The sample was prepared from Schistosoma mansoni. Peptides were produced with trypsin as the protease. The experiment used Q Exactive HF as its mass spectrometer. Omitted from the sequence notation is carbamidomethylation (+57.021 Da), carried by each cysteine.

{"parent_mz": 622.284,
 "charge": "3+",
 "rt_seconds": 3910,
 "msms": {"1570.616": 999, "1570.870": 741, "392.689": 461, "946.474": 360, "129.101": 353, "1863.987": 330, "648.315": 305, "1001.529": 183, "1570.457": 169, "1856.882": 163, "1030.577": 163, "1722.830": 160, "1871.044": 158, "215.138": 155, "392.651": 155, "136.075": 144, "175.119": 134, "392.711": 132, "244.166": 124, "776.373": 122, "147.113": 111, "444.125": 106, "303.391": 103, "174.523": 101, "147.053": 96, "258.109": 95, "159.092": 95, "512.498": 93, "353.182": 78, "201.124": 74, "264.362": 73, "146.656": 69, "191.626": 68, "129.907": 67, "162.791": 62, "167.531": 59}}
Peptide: EQLEQCMGLQYFYR (very likely)
Elemental formula: C82H121N21O25S2 | Matched intensity: 18% | Cleavages seen: 5 of 13 | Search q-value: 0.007 | Protein's organism: Schistosoma mansoni | Residues whose order the peaks leave open: E1-Q2, L3-M7, G8-L9, Y11-Y13
Interpreted peaks: 175.12 y1; 648.32 y4; 776.37 y5; 946.47 y7; 258.11 b2; 353.18 b3-H2O; 136.08 imm. Y